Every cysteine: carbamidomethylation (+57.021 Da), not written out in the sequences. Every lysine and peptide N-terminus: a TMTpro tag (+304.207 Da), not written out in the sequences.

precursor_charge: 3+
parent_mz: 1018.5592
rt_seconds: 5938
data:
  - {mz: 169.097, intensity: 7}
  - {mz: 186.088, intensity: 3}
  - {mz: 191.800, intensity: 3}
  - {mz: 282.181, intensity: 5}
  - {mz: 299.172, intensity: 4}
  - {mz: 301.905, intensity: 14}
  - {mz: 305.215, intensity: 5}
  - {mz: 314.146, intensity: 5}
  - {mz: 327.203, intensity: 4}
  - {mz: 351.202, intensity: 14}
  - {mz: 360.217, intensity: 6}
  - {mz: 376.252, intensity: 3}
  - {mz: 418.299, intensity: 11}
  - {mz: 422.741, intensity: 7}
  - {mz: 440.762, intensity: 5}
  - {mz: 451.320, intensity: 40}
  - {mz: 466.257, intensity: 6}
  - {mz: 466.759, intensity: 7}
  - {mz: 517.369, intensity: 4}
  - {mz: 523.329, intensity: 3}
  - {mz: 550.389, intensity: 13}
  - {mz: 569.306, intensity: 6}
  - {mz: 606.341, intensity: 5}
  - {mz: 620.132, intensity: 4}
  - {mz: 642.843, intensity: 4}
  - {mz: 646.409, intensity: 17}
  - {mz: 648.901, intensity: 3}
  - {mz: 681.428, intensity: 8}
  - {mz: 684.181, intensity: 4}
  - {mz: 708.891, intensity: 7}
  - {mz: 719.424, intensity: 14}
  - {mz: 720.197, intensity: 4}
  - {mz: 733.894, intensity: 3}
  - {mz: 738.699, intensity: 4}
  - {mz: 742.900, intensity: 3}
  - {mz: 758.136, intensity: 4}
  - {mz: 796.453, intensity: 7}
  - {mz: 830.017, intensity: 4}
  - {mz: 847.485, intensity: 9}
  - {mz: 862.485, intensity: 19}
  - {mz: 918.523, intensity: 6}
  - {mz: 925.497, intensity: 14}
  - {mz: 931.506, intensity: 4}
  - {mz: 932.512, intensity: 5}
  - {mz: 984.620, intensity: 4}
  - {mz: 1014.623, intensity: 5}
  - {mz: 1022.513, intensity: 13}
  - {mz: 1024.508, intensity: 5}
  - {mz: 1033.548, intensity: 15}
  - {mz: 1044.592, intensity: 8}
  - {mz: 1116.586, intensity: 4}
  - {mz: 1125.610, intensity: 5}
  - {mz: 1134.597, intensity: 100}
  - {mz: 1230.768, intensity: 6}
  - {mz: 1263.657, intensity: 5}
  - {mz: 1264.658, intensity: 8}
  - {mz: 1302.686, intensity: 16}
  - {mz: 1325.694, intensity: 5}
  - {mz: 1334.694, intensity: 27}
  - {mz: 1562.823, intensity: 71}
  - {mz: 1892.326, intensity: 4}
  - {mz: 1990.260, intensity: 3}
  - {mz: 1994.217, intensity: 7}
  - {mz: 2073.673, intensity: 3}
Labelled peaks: y1 +K at 451.320, y2 +V at 550.389, y3 +M at 681.428, y4 +D at 796.453, y5 +E at 925.497, y7 +TV at 1125.610, y9 +AE at 1325.694, b1 +A at 376.252, b3 +ET at 606.341, b4 +I at 719.424, b5 +Q at 847.485, b6 +A at 918.523, b7 +D at 1033.548, b8 +T at 1134.597, b10 +PA at 1302.686, b8-H2O at 1116.586, int(PA) at 169.097, int(PAL) at 282.181, intact tag at 305.215
Peptide: AETIQADTPALSLIAETVEDMVK
Match probability: 0.99
Lower-ranked matches: nothing close
PTMs: only the fixed ones
Theoretical neutral mass: 3052.6499 Da
Precursor mass error: +1.9 ppm
Intensity explained: 44%
Cleavages seen: 15 of 22
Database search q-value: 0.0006
Residues the ladder does not order: E2-T3, P9-A10, L11-I14, A15-E16, T17-V18

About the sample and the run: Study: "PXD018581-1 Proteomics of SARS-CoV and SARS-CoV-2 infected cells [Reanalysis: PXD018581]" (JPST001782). Recorded for this sample: organism: Homo sapiens; strain: H1299; material: cells. Enzyme: trypsin. Measured on Q Exactive HF-X.